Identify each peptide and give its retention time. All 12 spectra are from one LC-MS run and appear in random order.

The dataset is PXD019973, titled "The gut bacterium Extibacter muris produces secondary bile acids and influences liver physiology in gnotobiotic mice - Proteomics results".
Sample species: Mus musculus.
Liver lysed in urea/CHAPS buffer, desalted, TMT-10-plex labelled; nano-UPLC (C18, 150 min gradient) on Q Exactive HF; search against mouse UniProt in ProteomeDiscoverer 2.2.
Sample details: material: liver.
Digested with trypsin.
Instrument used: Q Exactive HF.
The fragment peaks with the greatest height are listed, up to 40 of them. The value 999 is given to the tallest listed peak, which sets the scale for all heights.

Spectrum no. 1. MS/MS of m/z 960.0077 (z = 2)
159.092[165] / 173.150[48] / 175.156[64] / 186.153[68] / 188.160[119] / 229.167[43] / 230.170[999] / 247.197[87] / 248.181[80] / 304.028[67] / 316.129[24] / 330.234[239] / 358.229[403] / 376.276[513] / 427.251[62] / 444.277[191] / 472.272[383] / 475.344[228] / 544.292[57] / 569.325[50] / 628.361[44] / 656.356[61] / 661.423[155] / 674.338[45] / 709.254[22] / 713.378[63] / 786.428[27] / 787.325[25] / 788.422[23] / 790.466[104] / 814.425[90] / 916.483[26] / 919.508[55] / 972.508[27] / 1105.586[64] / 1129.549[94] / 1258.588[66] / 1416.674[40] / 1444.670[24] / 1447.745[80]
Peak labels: 159.092 (imm(W)), 230.170 (cleaved tag), 316.129 (int. WE), 330.234 (a1), 358.229 (b1), 376.276 (y1), 444.277 (a2), 472.272 (b2), 475.344 (y2), 544.292 (y6-H2O^2+), 569.325 (b3), 628.361 (a4), 656.356 (b4), 661.423 (y3), 713.378 (b5), 786.428 (a6), 790.466 (y4), 814.425 (b6), 919.508 (y5), 1105.586 (y6), 1129.549 (b8), 1258.588 (b9), 1416.674 (a10), 1444.670 (b10), 1447.745 (y10)
Top candidate: (+229.16)-QNPSGTWEEWVK(+229.16)
Reliability: near certain
Elution time: 80.5 minutes

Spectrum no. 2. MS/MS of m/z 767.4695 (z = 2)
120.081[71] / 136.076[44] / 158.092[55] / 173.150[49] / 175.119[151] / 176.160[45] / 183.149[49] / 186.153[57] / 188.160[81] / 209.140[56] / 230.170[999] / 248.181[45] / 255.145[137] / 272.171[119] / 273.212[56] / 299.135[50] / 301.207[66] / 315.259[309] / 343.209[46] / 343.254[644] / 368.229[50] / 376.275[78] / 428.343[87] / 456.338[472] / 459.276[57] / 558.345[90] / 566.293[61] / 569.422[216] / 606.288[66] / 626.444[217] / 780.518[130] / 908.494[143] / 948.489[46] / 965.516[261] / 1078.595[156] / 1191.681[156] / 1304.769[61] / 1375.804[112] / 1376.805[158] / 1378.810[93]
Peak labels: 158.092 (y1-NH3), 175.119 (y1), 230.170 (cleaved tag), 255.145 (y2-NH3), 272.171 (y2), 299.135 (int. PSN), 315.259 (a1), 343.209 (y3), 343.254 (b1), 428.343 (a2), 456.338 (b2), 566.293 (int. PGPSNL), 569.422 (b3), 626.444 (b4), 780.518 (b6), 908.494 (y9), 948.489 (y10-NH3), 965.516 (y10), 1078.595 (y11), 1191.681 (y12)
Top candidate: (+229.16)-LLLGPGPSNLAPR
Reliability: near certain
Elution time: 79.0 minutes

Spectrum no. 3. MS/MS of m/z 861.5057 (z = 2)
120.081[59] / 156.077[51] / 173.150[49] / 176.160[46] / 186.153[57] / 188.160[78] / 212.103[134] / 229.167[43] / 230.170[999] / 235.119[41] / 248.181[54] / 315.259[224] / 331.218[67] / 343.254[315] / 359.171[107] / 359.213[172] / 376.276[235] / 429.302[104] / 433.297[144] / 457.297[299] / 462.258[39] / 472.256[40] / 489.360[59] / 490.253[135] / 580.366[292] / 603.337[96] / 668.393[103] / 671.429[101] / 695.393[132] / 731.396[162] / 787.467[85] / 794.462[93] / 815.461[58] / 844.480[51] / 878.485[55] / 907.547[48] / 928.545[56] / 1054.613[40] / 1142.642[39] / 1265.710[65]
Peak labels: 120.081 (imm(F)), 212.103 (int. NP), 230.170 (cleaved tag), 315.259 (a1), 343.254 (b1), 359.171 (int. PNF), 376.276 (y1), 429.302 (a2), 433.297 (y2), 457.297 (b2), 472.256 (int. PNFL), 580.366 (y3), 668.393 (b4), 695.393 (y4), 787.467 (a5), 794.462 (y5), 815.461 (b5), 907.547 (y6), 928.545 (b6), 1054.613 (y7), 1142.642 (b8), 1265.710 (y9)
Top candidate: (+229.16)-LNPNFLVDFGK(+229.16)
Reliability: near certain
Elution time: 101.0 minutes

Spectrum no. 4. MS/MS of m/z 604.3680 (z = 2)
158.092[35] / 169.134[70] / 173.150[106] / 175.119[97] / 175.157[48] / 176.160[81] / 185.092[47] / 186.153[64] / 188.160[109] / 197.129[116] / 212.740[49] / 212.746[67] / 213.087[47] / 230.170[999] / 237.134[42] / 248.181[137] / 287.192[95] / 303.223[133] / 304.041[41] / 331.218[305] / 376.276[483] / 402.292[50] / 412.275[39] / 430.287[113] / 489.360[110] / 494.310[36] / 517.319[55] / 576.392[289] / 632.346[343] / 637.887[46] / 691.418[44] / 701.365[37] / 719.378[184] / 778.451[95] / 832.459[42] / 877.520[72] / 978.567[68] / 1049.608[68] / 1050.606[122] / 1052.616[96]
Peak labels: 230.170 (cleaved tag), 303.223 (a1), 331.218 (b1), 376.276 (y1), 402.292 (a2), 412.275 (b2-H2O), 430.287 (b2), 489.360 (y2), 517.319 (b3), 576.392 (y3), 632.346 (b4), 691.418 (y4), 701.365 (b5-H2O), 719.378 (b5), 778.451 (y5), 832.459 (b6), 877.520 (y6)
Top candidate: (+229.16)-TVSDSIK(+229.16)
Reliability: near certain
Elution time: 46.5 minutes

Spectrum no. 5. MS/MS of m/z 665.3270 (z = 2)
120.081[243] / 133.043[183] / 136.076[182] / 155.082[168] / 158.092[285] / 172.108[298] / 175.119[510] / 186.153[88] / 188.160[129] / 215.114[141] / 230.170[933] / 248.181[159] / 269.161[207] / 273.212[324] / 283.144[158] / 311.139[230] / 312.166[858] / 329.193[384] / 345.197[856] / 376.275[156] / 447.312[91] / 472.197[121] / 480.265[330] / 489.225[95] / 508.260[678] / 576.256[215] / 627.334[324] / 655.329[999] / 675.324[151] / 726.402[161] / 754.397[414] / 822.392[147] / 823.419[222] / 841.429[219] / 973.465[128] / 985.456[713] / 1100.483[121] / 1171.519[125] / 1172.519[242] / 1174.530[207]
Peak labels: 120.081 (imm(F)), 133.043 (imm(C(cam))), 136.076 (imm(Y)), 155.082 (int. PG), 158.092 (y1-NH3), 175.119 (y1), 215.114 (y2-NH3), 230.170 (cleaved tag), 283.144 (int. YF-CO), 311.139 (int. YF), 312.166 (y3-NH3), 329.193 (y3), 345.197 (b1), 472.197 (y4-NH3), 480.265 (a2), 489.225 (y4), 508.260 (b2), 576.256 (y5), 627.334 (a3), 655.329 (b3), 675.324 (y6), 726.402 (a4), 754.397 (b4), 822.392 (y7), 823.419 (b5-H2O), 841.429 (b5), 985.456 (y8)
Top candidate: (+229.16)-DYFVSC(+57.02)PGR
Reliability: near certain
Elution time: 56.0 minutes

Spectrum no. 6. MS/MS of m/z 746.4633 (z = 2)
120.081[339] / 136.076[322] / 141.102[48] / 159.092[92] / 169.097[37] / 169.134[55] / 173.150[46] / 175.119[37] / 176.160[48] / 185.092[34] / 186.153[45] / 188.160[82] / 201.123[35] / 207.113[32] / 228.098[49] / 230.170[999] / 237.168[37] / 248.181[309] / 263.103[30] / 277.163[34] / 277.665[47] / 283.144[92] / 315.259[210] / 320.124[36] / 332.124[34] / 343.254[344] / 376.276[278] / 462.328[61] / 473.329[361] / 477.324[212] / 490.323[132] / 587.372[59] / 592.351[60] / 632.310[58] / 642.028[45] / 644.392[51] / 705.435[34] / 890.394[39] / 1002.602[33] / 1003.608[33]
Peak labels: 120.081 (imm(F)), 230.170 (cleaved tag), 315.259 (a1), 343.254 (b1), 376.276 (y1), 462.328 (a2), 477.324 (y2), 490.323 (b2), 587.372 (b3), 592.351 (y3), 705.435 (y4), 1002.602 (y7), 1003.608 (y7 M+1)
Top candidate: (+229.16)-LFPSLLDTK(+229.16)
Reliability: near certain
Elution time: 95.8 minutes

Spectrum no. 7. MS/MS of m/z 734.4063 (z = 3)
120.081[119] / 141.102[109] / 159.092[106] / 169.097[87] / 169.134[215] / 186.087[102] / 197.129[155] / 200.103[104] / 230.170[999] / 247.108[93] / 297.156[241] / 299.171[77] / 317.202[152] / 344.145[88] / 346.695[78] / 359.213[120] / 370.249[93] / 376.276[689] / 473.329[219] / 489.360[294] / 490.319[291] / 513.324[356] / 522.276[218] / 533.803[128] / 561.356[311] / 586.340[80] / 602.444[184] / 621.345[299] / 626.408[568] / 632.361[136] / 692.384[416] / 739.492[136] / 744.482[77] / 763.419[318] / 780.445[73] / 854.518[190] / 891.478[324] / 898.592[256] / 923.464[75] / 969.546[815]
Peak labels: 169.134 (int. PV-CO), 186.087 (int. AN), 197.129 (int. PV), 230.170 (cleaved tag), 317.202 (b1), 344.145 (int. LDD), 376.276 (y1), 490.319 (y2), 513.324 (b3), 561.356 (y3), 626.408 (b4), 739.492 (b5), 854.518 (b6), 923.464 (y6), 969.546 (b7)
Top candidate: (+229.16)-SPVLLDDPVLC(+57.02)AMANK(+229.16)
Reliability: near certain
Probably mixed in: (+229.16)-EYVAAQLGQLPAQLLK(+229.16) [z=3] - 489.360 (y2), 522.276 (b2), 602.444 (y3), 621.345 (b3), 692.384 (b4), 763.419 (b5), 891.478 (b6), 898.592 (y6)
Elution time: 100.7 minutes

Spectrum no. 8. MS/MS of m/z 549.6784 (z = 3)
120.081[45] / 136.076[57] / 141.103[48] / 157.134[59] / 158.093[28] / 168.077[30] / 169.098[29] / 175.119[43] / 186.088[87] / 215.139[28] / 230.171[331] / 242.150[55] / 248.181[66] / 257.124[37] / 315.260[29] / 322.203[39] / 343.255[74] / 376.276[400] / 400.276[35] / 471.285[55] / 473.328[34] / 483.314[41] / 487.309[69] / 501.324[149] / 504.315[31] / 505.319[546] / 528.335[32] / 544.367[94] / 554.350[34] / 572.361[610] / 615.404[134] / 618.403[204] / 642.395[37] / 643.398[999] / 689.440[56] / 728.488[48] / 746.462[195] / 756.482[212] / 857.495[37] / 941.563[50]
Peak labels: 230.171 (cleaved tag), 315.260 (a1), 343.255 (b1), 376.276 (y1), 487.309 (b3), 505.319 (y2)
Top candidate: (+229.16)-ISGRILSSVEK(+229.16)
Reliability: near certain
Elution time: 73.6 minutes

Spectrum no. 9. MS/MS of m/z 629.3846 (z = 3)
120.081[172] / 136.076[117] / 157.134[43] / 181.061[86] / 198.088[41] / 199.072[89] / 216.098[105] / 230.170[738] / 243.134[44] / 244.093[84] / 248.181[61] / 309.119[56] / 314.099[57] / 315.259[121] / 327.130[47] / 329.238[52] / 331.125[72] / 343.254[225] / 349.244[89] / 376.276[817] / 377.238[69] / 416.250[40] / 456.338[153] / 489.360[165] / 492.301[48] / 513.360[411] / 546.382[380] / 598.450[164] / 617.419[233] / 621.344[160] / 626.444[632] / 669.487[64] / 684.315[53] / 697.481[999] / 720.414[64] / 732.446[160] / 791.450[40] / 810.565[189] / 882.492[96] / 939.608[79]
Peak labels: 198.088 (int. SQ-H2O), 216.098 (int. SQ), 230.170 (cleaved tag), 243.134 (int. IE), 244.093 (int. QD), 315.259 (a1), 331.125 (int. SQD), 343.254 (b1), 376.276 (y1), 456.338 (b2), 489.360 (y2), 513.360 (b3), 546.382 (y3), 598.450 (a4), 617.419 (y4), 626.444 (b4), 669.487 (a5), 697.481 (b5), 732.446 (y5), 810.565 (b6), 939.608 (b7)
Top candidate: (+229.16)-ILGLAIESQDAGIK(+229.16)
Reliability: near certain
Elution time: 92.4 minutes

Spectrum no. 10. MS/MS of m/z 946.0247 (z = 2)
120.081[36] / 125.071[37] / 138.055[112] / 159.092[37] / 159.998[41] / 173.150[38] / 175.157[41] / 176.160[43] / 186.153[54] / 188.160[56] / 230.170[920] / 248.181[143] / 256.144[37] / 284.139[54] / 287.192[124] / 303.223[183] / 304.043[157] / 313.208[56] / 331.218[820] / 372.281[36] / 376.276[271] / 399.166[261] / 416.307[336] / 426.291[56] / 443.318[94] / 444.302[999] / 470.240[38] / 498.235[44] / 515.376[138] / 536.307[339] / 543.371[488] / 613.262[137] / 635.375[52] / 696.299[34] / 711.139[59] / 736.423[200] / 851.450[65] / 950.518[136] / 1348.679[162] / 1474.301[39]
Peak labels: 159.092 (imm(W)), 230.170 (cleaved tag), 256.144 (int. PW-CO), 284.139 (int. PW), 303.223 (a1), 331.218 (b1), 376.276 (y1), 399.166 (int. PWD), 416.307 (a2), 426.291 (b2-H2O), 444.302 (b2), 498.235 (int. VPWD), 515.376 (a3), 536.307 (y2), 543.371 (b3), 613.262 (int. PWDVD), 635.375 (y3), 736.423 (y4), 851.450 (y5), 950.518 (y6), 1348.679 (y9)
Top candidate: (+229.16)-TIVPWDVDTVC(+57.02)K(+229.16)
Reliability: near certain
Elution time: 87.9 minutes

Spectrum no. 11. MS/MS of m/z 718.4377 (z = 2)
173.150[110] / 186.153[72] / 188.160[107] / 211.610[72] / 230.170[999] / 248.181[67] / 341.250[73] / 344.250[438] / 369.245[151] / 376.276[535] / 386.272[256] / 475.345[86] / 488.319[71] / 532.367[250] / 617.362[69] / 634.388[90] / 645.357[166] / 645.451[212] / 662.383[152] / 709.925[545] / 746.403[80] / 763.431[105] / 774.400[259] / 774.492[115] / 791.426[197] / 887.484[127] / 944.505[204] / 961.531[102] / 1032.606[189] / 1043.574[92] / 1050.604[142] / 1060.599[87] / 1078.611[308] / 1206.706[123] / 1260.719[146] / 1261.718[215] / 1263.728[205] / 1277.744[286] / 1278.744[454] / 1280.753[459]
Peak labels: 230.170 (cleaved tag), 376.276 (y1), 386.272 (b1), 475.345 (y2), 532.367 (y3), 634.388 (a3), 645.357 (b3-NH3), 645.451 (y4), 662.383 (b3), 709.925 (parent-NH3^2+), 763.431 (a4), 774.400 (b4-NH3), 774.492 (y5), 791.426 (b4), 887.484 (b5-NH3), 944.505 (b6-NH3), 961.531 (b6), 1032.606 (a7), 1043.574 (b7-NH3), 1050.604 (y7), 1060.599 (b7)
Top candidate: (+229.16)-RFEELGVK(+229.16)
Reliability: near certain
Elution time: 54.5 minutes

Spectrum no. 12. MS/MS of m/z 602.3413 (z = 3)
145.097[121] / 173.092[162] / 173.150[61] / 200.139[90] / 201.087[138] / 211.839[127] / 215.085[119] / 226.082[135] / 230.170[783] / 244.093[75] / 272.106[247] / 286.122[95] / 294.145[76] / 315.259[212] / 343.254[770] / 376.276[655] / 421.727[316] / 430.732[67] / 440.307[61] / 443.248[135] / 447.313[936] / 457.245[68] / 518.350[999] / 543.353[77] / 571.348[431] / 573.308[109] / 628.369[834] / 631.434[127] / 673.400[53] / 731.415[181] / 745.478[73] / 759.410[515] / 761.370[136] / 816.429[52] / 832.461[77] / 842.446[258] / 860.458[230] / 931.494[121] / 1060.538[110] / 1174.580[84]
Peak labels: 145.097 (int. TA-CO), 173.092 (int. TA), 201.087 (int. AE), 226.082 (int. EN-H2O), 230.170 (cleaved tag), 244.093 (int. EN), 286.122 (int. PMG), 315.259 (a1), 343.254 (b1), 376.276 (y1), 440.307 (b2), 447.313 (y2), 518.350 (y3), 543.353 (a3), 571.348 (b3), 628.369 (b4), 631.434 (y4), 731.415 (a5), 745.478 (y5), 759.410 (b5), 832.461 (a6), 842.446 (b6-H2O), 860.458 (b6), 931.494 (b7), 1060.538 (b8), 1174.580 (b9)
Top candidate: (+229.16)-LPMGMTAENLAAK(+229.16)
Reliability: near certain
Elution time: 81.0 minutes